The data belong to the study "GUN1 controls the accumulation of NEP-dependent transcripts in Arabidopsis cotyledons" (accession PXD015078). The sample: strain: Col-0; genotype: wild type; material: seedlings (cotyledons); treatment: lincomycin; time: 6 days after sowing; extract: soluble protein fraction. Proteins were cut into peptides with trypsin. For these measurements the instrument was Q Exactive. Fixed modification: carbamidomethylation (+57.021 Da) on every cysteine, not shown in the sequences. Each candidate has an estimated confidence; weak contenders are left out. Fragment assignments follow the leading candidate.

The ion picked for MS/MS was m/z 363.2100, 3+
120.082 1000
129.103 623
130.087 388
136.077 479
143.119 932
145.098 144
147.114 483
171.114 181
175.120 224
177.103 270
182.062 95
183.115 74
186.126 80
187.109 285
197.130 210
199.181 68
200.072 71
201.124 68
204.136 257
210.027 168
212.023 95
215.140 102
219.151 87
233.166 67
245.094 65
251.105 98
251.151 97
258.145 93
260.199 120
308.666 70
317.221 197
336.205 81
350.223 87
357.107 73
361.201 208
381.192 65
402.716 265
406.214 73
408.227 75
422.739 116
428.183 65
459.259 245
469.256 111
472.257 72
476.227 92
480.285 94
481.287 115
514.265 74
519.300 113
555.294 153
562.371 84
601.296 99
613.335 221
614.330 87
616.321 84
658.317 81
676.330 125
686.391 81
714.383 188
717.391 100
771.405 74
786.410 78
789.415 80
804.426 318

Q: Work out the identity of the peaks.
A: 147.114 -> y1, 204.136 -> y2, 717.391 -> y6, 804.426 -> y7, 402.716 -> y7++, 459.259 -> y8++, 171.114 -> b2, 129.103 -> y1-H2O, 130.087 -> y1-NH3, 186.126 -> y2-H2O, 187.109 -> y2-NH3, 786.410 -> y7-H2O, 143.119 -> a2, 472.257 -> internal-LSDR, 514.265 -> internal-DRLE

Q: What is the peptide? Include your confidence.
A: GLLSDRLEGK, probability 98%